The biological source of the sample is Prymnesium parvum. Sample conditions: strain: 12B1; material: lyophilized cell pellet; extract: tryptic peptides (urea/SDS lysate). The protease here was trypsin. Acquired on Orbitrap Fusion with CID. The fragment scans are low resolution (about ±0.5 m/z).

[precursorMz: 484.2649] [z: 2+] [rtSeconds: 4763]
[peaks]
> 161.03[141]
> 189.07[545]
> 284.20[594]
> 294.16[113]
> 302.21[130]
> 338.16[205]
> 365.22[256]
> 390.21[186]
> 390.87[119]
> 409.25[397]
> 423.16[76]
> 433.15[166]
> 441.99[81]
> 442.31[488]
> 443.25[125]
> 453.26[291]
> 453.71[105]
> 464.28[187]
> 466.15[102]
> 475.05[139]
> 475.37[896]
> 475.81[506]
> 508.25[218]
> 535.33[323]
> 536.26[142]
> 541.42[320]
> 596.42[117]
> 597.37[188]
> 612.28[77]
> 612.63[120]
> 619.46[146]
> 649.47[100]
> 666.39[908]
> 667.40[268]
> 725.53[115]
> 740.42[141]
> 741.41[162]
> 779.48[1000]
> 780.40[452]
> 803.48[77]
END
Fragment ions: 161.03: a2, 189.07: b2, 284.20: b3-H2O, 294.16: y2, 302.21: b3, 365.22: y3, 390.21: y7²⁺, 433.15: b4, 464.28: y4, 475.37: precursor-H2O²⁺, 535.33: y5, 536.26: y5 isotope, 666.39: y6, 667.40: y6 isotope, 779.48: y7, 780.40: y7 isotope, 803.48: b8-H2O
Candidate: TSIMAVAFK
How sure: firm, 99%
Modified residues: none
Error: -5.8 ppm
Matched intensity: 60%
Bonds covered: 6 of 8
From protein: Proteasome subunit beta (AB1Y20_019034, A0AB34JTU4)
Taxon: Prymnesium parvum